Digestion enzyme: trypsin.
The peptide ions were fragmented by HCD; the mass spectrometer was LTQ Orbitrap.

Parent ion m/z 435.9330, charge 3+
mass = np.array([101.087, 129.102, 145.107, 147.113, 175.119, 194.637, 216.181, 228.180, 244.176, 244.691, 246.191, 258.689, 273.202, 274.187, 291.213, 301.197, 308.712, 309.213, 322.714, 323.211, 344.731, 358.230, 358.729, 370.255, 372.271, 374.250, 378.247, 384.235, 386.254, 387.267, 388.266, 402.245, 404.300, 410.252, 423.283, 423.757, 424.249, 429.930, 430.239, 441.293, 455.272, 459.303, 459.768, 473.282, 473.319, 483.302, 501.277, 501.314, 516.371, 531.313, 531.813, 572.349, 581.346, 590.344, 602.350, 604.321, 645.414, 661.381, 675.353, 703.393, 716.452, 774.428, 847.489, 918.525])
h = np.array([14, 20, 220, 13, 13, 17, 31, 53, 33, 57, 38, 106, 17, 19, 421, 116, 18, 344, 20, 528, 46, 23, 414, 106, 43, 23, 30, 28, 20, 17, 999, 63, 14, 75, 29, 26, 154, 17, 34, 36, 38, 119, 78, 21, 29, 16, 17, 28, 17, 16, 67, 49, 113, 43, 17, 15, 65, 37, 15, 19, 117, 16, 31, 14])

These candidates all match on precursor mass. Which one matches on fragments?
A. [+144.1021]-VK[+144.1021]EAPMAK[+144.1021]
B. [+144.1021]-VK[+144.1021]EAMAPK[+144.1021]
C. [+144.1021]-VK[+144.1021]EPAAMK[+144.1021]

Answer: B
Counting the matched b and y ions gives 11 for A, 18 for B and 8 for C.

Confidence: 90%
Interpreted peaks: intact tag (145.107) | y2++ (194.637) | a1 (216.181) | b1 (244.176) | b2++ (258.689) | y1-H2O (273.202) | y1-NH3 (274.187) | y1 (291.213) | b3++ (323.211) | b4++ (358.729) | y2-H2O (370.255) | K[+144.1021]E-CO internal (374.250) | K[+144.1021]E-H2O internal (384.235) | y2 (388.266) | K[+144.1021]E internal (402.245) | b5++ (424.249) | p-H2O+++ (429.930) | y3-H2O (441.293) | K[+144.1021]EA-H2O internal (455.272) | y3 (459.303) | b6++ (459.768) | K[+144.1021]EA internal (473.282) | b2 (516.371) | y7++ (531.813) | y4 (590.344) | K[+144.1021]EAM internal (604.321) | b3 (645.414) | y5 (661.381) | b4 (716.452) | b5 (847.489) | b6 (918.525)